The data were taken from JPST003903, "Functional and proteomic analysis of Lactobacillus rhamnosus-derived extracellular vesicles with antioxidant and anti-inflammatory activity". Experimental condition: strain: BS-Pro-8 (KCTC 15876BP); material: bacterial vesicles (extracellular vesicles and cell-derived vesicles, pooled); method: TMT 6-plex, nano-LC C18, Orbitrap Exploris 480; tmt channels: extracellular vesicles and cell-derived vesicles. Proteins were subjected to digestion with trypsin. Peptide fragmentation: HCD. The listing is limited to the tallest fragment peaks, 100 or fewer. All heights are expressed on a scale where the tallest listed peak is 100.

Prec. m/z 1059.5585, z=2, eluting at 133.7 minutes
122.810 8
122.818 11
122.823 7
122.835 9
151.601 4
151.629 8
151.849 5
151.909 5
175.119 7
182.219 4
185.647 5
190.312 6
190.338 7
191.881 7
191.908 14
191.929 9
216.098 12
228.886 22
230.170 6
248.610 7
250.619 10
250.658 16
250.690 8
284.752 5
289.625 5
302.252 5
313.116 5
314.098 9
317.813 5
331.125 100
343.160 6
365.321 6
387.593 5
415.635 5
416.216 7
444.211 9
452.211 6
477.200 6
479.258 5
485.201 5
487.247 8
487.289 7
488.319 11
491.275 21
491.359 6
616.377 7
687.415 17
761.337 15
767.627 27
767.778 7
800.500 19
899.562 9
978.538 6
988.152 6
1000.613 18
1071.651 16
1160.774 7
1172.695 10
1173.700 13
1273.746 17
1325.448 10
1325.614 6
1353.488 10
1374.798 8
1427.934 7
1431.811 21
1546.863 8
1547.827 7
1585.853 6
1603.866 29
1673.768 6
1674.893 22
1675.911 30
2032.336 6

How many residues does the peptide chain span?
Peptide length = 21 residues.

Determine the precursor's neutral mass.
2117.102 Da, obtained as 2 × (m/z − 1.00728).

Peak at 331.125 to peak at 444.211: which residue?
The step is 113.086; leucine or isoleucine (L/I) has residue mass 113.084 and matches it.

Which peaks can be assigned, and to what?
175.119 is y1 +R | 488.319 is y4 +SII | 616.377 is y5 +Q | 687.415 is y6 +A | 800.500 is y7 +L | 899.562 is y8 +V | 1000.613 is y9 +T | 1071.651 is y10 +A | 1172.695 is y11 +T | 1273.746 is y12 +T | 1374.798 is y13 +T | 1431.811 is y14 +G | 1603.866 is y16 +GD | 1674.893 is y17 +A | 216.098 is b2 +TN | 331.125 is b3 +D | 444.211 is b4 +I | 1585.853 is y16-H2O | 313.116 is b3-H2O | 314.098 is b3-NH3 | 416.216 is a4 | 343.160 is int(NDI) | 1173.700 is y11 13C

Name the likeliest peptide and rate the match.
TNDIAGDGTTTATVLAQSIIR (confidence 99%)

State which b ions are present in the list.
b2, b3 and b4.

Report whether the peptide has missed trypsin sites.
No missed sites.

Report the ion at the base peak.
It is b3 at m/z 331.125: the first 3 residues (TND), charge 1+.